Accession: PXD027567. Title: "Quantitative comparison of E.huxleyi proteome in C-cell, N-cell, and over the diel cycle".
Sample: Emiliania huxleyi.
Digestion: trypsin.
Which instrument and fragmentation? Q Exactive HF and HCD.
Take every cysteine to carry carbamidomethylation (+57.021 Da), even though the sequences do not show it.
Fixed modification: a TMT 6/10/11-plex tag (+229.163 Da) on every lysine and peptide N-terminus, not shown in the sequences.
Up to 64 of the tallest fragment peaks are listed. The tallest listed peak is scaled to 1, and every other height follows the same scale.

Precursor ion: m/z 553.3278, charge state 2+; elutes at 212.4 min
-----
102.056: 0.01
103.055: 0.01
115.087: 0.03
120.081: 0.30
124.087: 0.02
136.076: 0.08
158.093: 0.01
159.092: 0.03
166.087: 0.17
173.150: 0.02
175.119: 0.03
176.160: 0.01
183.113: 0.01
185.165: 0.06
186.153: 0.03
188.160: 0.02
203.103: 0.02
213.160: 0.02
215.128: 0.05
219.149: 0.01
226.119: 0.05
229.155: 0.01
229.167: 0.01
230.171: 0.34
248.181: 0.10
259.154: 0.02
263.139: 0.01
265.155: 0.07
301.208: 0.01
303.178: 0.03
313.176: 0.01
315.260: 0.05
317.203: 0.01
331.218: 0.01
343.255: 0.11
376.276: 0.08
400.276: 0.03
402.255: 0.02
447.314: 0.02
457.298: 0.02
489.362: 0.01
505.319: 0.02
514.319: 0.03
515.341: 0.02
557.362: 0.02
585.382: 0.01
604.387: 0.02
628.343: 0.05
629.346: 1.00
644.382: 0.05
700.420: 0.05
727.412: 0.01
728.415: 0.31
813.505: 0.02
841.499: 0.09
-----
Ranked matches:
1. IGGGDVLVF (99%)
Molecular formula: C49[13C]4H85N10[15N]O14; Theoretical neutral mass: 1104.6382 Da; Mass error: +2.6 ppm; Explained intensity: 73%; Cleavages seen: 8 of 8; Cleavage: one end was not made by the enzyme; Order taken from the database: none
Annotation: {"y_1": 166.087, "y_2": 265.155, "b_1": 343.255, "b_2": 400.276, "b_3": 457.298, "b_4": 514.319, "b_5": 629.346, "b_6": 728.415, "b_7": 841.499, "a_1": 315.260, "a_6": 700.420, "a_7": 813.505, "VL-CO internal": 185.165, "VL internal": 213.160, "F immonium": 120.081, "cleaved tag": 230.171}